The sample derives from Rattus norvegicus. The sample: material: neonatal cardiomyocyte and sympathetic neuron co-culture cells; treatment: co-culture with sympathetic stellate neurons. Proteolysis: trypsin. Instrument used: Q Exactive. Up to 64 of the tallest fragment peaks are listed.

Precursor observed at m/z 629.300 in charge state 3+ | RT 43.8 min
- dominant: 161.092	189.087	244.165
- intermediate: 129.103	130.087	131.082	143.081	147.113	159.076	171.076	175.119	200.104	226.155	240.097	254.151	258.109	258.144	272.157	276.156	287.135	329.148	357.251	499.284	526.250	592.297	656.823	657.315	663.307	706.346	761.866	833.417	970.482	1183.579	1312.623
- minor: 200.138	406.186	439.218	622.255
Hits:
1) TSSAQVEGGVHGLHSYEK 90%
PTMs: none; Chemical formula: C80H124N24O29; Calculated mass: 1884.8966 Da; Matched intensity: 66%; Backbone bonds with an ion: 11 of 17; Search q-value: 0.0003
Fragment annotation: 129.103 y1-H2O, 130.087 y1-NH3, 131.082 internal-SA-CO, 147.113 y1, 159.076 internal-SA, 161.092 a2, 171.076 b2-H2O, 189.087 b2, 200.104 internal-AQ, 258.109 b3-H2O, 258.144 y2-H2O, 276.156 y2, 287.135 internal-SAQ, 329.148 b4-H2O, 439.218 y3, 526.250 y4, 592.297 y11^2, 656.823 y12^2, 663.307 y5, 706.346 y13^2, 761.866 y14-NH3^2, 833.417 y7, 970.482 y8, 1183.579 y11, 1312.623 y12